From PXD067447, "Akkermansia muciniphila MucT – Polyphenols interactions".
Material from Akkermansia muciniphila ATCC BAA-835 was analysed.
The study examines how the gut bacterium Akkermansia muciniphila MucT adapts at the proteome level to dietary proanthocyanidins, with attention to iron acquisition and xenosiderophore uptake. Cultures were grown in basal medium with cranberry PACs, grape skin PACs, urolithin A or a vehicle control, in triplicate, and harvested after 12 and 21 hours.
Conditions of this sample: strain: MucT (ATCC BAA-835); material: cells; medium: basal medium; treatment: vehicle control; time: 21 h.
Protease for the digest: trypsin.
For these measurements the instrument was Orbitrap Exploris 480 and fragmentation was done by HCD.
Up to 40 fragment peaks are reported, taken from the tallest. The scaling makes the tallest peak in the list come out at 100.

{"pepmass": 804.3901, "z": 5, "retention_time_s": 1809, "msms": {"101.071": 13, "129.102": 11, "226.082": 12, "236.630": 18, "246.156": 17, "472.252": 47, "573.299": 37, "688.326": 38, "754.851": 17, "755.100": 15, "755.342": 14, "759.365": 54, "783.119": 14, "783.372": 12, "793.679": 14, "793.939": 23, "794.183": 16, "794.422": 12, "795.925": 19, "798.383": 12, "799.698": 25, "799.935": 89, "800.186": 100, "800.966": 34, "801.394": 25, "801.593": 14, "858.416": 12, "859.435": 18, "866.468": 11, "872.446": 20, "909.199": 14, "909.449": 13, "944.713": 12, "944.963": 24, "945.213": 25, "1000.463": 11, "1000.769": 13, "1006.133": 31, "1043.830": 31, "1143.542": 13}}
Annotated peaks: 759.365 (y7), 472.252 (y4), 688.326 (y6), 573.299 (y5), 872.446 (y8), 859.435 (y14 2+), 236.630 (y4 2+), 246.156 (y2), 101.071 (a1), 226.082 (b2-NH3)
Rank 1: QNGSGQMDLFEERHLKTVDDFRHEYIIADTPEAR
Confidence: 0.60